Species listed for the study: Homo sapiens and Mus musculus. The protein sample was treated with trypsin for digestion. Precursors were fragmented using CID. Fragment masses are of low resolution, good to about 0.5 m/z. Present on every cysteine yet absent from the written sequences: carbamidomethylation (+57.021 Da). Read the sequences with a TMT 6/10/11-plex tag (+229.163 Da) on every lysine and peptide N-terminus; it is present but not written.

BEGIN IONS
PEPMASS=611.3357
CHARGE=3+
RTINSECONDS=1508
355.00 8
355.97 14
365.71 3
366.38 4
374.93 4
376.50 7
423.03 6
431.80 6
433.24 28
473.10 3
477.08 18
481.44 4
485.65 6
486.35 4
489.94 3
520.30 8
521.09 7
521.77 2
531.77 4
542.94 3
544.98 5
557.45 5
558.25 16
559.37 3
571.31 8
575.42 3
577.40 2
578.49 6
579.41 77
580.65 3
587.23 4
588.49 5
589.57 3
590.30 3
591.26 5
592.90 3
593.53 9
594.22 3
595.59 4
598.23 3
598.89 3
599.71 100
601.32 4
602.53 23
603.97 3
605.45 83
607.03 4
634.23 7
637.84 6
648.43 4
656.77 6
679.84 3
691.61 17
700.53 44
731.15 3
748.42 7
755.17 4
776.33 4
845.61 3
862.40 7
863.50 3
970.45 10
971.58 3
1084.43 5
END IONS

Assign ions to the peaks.
433.24 is y2 +GK; 520.30 is y3 +S; 634.23 is y4 +N; 748.42 is y6 +GG; 862.40 is y7 +N; 431.80 is y7^2; 531.77 is y9^2 +TV; 637.84 is y11^2 +PD; 558.25 is b3 +TQV; 970.45 is b7; 1084.43 is b8 +N; 571.31 is b9^2 +G; 599.71 is b10^2 +G; 700.53 is b12^2 +NS; 691.61 is b12-H2O^2 or y5; 605.45 is precursor-H2O^3; 559.37 is b3 isotope; 863.50 is y7 isotope; 971.58 is b7 isotope

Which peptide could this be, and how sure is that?
TQVPDTVNGGNSGK, near certain, 99%

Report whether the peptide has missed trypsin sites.
The peptide contains none.

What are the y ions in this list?
y2, y3, y4, y6, y7, y9 and y11.